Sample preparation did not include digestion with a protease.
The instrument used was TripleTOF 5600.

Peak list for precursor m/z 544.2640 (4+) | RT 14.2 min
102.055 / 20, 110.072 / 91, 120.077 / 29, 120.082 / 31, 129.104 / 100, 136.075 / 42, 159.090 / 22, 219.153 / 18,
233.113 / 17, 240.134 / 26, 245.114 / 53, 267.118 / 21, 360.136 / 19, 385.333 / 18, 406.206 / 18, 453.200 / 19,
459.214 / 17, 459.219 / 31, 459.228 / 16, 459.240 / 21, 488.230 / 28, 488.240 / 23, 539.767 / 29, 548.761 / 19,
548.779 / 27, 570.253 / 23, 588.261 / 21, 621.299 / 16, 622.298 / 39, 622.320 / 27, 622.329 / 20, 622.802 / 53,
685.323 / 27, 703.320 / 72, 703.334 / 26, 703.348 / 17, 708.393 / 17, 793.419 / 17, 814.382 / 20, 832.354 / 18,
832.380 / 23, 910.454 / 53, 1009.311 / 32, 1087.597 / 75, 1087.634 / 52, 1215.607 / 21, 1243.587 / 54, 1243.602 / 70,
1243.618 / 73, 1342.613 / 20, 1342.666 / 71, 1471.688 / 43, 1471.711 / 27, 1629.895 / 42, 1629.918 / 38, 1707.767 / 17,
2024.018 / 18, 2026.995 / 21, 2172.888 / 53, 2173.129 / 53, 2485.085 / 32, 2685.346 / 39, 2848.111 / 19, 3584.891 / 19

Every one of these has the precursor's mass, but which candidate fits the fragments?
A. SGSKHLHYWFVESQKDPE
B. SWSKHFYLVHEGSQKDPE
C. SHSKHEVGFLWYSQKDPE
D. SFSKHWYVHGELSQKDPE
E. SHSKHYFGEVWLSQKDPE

Choose A, SGSKHLHYWFVESQKDPE. Matched b and y fragment ions: 13 for A, 6 for B, 7 for C, 7 for D and 6 for E.

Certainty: 99%
Fragment annotation: 245.114 y2, 360.136 y3, 488.240 y4, 703.320 y6, 832.380 y7, 539.767 y9 2+, 910.454 b8, 548.761 b9 2+, 1243.602 b10, 622.298 b10 2+, 1342.666 b11, 1471.711 b12, 2026.995 b17, 685.323 y6-H2O, 814.382 y7-H2O, 1215.607 a10, 459.219 SQKD internal, 102.055 imm E, 110.072 imm H, 120.082 imm F, 136.075 imm Y, 159.090 imm W, 622.802 b10 2+ M+1